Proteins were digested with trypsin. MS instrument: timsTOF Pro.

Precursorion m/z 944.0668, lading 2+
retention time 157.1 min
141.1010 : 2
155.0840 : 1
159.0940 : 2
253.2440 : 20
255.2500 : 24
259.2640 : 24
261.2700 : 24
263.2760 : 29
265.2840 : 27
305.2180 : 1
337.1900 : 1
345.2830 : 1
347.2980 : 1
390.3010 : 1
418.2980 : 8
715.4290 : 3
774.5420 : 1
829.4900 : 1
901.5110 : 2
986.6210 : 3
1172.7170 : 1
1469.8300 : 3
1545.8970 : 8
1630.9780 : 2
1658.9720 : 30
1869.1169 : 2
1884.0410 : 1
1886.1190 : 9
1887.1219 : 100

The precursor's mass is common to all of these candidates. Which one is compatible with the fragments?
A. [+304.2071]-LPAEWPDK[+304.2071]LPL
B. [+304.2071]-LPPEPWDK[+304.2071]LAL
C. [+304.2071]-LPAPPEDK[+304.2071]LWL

[+304.2071]-LPAEWPDK[+304.2071]LPL, labeled A.

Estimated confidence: 99%
Peak assignments:
y4+ 774.5420
y6+ 986.6210
y10+ 1469.8300
b1+ 418.2980
b4+ 715.4290
b5+ 901.5110
b8+ 1545.8970
b9+ 1658.9720
a1+ 390.3010
a9+ 1630.9780
prec+ 1887.1219
W immonium 159.0940